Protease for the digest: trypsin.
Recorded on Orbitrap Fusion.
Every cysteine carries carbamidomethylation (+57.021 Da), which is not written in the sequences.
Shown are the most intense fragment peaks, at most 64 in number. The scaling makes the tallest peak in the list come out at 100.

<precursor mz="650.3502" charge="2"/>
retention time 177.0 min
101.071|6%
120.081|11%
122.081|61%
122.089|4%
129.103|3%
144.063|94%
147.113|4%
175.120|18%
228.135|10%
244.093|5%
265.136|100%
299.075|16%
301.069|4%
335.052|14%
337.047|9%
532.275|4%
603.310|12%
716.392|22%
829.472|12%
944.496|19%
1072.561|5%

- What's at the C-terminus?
  R, arginine.

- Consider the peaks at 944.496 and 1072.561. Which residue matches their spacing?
  The gap amounts to 128.065; the matching residue is glutamine (Q) at residue mass 128.059.

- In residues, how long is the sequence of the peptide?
  It contains 12 residues.

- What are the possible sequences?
  - AGVQDILAELDR [99%]

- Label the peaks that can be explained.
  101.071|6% a2
120.081|11% ?
122.081|61% ?
122.089|4% ?
129.103|3% ?
144.063|94% ?
147.113|4% ?
175.120|18% y1
228.135|10% b3
244.093|5% ?
265.136|100% ?
299.075|16% ?
301.069|4% ?
335.052|14% ?
337.047|9% ?
532.275|4% y4
603.310|12% y5
716.392|22% y6
829.472|12% y7
944.496|19% y8
1072.561|5% y9

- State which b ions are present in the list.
  b3.

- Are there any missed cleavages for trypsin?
  No missed sites.

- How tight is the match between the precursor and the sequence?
  Taking 650.3488 as the calculated m/z, the error equals +2.2 ppm.